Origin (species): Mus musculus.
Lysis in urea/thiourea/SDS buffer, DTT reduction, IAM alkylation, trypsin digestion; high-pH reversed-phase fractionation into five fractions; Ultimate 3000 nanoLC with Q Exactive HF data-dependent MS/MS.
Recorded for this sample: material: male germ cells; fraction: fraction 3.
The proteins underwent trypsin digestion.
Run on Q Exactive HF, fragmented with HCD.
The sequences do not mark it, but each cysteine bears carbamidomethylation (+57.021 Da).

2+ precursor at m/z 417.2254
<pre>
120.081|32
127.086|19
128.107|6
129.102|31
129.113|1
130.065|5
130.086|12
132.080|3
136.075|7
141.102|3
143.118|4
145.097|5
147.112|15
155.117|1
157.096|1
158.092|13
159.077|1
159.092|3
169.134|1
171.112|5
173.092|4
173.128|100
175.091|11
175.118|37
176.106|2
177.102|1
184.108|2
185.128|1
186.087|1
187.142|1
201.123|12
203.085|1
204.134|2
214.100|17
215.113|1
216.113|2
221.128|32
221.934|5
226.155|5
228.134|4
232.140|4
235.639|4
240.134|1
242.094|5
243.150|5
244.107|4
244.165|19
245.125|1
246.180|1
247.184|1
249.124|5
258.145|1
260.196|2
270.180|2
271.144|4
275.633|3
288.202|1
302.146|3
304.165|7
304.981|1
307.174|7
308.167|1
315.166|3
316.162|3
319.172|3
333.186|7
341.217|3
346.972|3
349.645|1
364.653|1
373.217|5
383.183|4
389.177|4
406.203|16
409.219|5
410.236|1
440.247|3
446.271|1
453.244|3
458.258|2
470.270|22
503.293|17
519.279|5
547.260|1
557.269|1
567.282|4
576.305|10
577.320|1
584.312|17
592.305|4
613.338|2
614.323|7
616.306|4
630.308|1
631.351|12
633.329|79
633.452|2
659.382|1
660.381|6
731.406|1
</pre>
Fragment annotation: 175.118 (y1); 319.172 (y3); 406.203 (y4); 519.279 (y5); 576.305 (y6); 633.329 (y7); 201.123 (b2); 258.145 (b3); 315.166 (b4); 158.092 (y1-NH3); 245.125 (y2-NH3); 302.146 (y3-NH3); 389.177 (y4-NH3); 616.306 (y7-NH3); 308.167 (y7-H2O^2); 240.134 (b3-H2O); 410.236 (b5-H2O); 173.128 (a2); 228.134 (int LGG); 341.217 (int LGGL); 129.113 (imm(R))
Possible identities:
1. SLGGLSGSR | 99%
Explained intensity: 40%; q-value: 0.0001; Protein match: RUN domain-containing protein 3B (Rundc3b, Q6PDC0); Residues: 5-13; Taxon: Mus musculus; Neutral mass: 832.436 Da; Residues whose order the peaks leave open: S1-L2, G7-S8